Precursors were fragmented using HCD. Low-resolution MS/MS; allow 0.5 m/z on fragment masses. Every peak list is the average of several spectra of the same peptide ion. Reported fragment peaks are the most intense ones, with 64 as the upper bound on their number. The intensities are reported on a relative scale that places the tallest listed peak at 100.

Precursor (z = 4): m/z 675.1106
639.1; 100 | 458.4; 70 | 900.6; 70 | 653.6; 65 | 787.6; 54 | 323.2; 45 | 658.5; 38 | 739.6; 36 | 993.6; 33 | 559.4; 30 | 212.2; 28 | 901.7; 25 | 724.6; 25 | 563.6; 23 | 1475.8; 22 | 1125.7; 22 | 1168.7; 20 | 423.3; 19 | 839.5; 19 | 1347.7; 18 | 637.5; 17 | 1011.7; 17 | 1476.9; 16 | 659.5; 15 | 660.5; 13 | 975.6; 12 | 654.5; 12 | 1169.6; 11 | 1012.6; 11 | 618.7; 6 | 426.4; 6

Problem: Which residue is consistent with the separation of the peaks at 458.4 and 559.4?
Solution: With a residue mass of 101.0, threonine (T) matches the gap of 101.0.

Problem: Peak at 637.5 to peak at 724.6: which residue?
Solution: gap=87.1; residue=serine (S); residue mass=87.0

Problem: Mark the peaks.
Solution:
458.4  y4
559.4  y5
658.5  y6
787.6  y7
900.6  y8
1125.7  y10
563.6  y10^2
423.3  b4
212.2  b4^2
637.5  b6
724.6  b7
993.6  b9
639.1  b12^2
426.4  b12^3
1347.7  b13
1475.8  b14
975.6  b9-H2O
1011.7  b19-H2O^2 or y9-NH3
659.5  y6+i
901.7  y8+i
1476.9  b14+i

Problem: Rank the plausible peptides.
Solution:
* AVHDVDSRLPGEAQPPQLEVTPITK: secure, 99%

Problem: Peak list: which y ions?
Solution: y4, y5, y6, y7, y8 and y10.

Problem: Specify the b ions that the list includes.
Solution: b4, b6, b7, b9, b12, b13 and b14.